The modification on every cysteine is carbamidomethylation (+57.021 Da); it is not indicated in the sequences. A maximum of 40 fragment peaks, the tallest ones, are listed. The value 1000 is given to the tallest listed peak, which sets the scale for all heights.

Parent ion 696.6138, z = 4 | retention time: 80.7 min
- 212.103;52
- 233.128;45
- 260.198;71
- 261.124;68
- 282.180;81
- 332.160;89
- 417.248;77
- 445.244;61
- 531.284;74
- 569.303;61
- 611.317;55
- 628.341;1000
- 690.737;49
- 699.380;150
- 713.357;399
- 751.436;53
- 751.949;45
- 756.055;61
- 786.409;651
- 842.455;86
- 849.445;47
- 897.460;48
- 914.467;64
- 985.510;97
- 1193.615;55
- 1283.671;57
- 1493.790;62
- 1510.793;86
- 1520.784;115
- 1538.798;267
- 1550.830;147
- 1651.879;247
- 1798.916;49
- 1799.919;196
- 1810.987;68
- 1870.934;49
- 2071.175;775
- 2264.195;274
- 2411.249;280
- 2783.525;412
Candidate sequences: {"YPALLNALAEHPTFLM(ox)AQSAPNIER": 0.99}
PTMs: oxidation on M16
Chemical formula: C125H195N33O37S
Precursor mass error: +5.3 ppm
Cleavages seen: 12 of 24
From protein: U-box domain-containing protein (SMACR_04077, A0A8S8ZK50)
Protein positions: 330-354
Taxon: Sordaria macrospora
Stretches of unproven order: Y1-P2, L5-F14, I23-R25
Ions assigned:
- 212.103;52 (internal PN)
- 233.128;45 (a2)
- 260.198;71 (none)
- 261.124;68 (b2)
- 282.180;81 (internal PAL)
- 332.160;89 (b3)
- 417.248;77 (y3)
- 445.244;61 (b4)
- 531.284;74 (y4)
- 569.303;61 (none)
- 611.317;55 (y5-17)
- 628.341;1000 (y5)
- 690.737;49 (none)
- 699.380;150 (y6)
- 713.357;399 (none)
- 751.436;53 (none)
- 751.949;45 (none)
- 756.055;61 (none)
- 786.409;651 (y7)
- 842.455;86 (none)
- 849.445;47 (none)
- 897.460;48 (none)
- 914.467;64 (y8)
- 985.510;97 (y9)
- 1193.615;55 (none)
- 1283.671;57 (none)
- 1493.790;62 (none)
- 1510.793;86 (none)
- 1520.784;115 (b14-18)
- 1538.798;267 (b14)
- 1550.830;147 (none)
- 1651.879;247 (b15)
- 1798.916;49 (b16)
- 1799.919;196 (none)
- 1810.987;68 (none)
- 1870.934;49 (none)
- 2071.175;775 (none)
- 2264.195;274 (none)
- 2411.249;280 (none)
- 2783.525;412 (none)

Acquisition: Sample: Sordaria macrospora. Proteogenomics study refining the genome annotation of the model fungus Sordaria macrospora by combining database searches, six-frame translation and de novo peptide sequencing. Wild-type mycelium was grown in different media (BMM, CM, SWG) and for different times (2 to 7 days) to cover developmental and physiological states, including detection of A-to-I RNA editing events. Recorded for this sample: strain: R19027 (wild type); genotype: wild type; genome: PRJNA391581; material: mycelium; time: 7 days; medium: BMM liquid medium; method: trypsin digestion, pH 8. Proteins were cut into peptides with trypsin.